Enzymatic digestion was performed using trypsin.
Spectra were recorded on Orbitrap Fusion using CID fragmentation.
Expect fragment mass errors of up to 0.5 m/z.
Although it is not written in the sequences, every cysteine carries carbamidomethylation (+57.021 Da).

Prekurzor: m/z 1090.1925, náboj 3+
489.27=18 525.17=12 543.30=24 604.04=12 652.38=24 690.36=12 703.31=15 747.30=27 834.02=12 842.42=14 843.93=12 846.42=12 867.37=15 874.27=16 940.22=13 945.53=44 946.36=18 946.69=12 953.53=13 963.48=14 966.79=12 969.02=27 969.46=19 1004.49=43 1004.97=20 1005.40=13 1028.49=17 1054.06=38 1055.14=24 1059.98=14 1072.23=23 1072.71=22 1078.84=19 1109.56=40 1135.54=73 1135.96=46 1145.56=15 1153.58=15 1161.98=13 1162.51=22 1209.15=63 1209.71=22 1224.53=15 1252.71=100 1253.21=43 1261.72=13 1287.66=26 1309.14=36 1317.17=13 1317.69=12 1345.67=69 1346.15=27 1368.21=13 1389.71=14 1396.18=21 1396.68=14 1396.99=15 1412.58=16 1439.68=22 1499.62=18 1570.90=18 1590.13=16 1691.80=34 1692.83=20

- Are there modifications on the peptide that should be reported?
  Negative.

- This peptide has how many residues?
  Residue count: 32.

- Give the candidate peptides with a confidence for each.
  MGTTSTGESFYVAPVAVASSTDPVSHNVVTTR (prob. 0.99)

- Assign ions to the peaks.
  703.31 (y21+++), 747.30 (b8-H2O), 963.48 (b20-H2O++), 969.02 (y19++), 1004.49 (y20++), 1054.06 (y21++), 1109.56 (y10), 1135.54 (y22++), 1162.51 (b11), 1209.15 (y23++), 1224.53 (y11), 1252.71 (y24++), 1261.72 (b12), 1317.17 (y25++), 1345.67 (y26++), 1396.18 (y27++), 1412.58 (y13), 1439.68 (y28++), 1499.62 (y14), 1570.90 (y15)

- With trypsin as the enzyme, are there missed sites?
  Count: 0.